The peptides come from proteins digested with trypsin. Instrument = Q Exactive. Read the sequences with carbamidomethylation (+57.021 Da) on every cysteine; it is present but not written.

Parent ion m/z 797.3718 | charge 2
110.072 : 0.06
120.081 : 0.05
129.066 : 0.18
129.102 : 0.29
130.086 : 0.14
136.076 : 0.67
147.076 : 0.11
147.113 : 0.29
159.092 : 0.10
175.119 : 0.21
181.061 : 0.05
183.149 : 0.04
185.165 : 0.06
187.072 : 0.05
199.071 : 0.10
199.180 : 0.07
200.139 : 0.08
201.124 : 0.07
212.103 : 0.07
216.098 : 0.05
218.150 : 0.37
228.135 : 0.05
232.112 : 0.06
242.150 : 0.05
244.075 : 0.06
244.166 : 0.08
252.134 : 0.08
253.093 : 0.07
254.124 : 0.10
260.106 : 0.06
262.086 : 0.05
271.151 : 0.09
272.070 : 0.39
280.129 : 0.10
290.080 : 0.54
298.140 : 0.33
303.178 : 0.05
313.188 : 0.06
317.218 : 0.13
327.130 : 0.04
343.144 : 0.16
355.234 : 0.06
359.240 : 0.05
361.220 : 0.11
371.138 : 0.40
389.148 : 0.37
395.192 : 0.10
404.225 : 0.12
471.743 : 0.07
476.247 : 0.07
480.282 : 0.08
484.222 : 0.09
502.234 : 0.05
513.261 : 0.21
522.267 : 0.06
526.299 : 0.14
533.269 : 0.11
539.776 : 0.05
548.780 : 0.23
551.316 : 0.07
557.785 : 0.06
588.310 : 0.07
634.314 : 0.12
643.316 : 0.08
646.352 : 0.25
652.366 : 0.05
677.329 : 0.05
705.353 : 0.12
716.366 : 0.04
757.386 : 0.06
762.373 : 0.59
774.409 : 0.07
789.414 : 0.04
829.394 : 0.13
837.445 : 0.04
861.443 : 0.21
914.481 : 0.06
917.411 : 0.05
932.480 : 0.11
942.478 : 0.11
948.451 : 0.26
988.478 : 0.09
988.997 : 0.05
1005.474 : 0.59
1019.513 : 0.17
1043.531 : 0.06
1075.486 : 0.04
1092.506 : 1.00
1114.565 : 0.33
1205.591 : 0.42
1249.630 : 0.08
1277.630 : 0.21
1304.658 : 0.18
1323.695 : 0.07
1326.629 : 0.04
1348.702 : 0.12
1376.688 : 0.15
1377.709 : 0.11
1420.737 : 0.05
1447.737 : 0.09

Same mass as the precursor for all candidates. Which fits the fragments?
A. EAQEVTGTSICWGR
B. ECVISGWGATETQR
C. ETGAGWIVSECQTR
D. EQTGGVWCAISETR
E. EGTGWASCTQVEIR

Which one? B, ECVISGWGATETQR. Matching the b and y ions to the spectrum gives 1 for A, 15 for B, 2 for C, 1 for D and 2 for E.

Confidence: 0.99
Annotated peaks: 159.092 = imm W, 175.119 = y1, 262.086 = a2, 272.070 = b2-H2O, 290.080 = b2, 303.178 = y2, 371.138 = b3-H2O, 389.148 = b3, 404.225 = y3, 484.222 = b4-H2O, 502.234 = b4, 533.269 = y4, 634.314 = y5, 705.353 = y6, 762.373 = y7, 948.451 = y8, 1005.474 = y9, 1075.486 = y10-NH3, 1092.506 = y10, 1205.591 = y11, 1304.658 = y12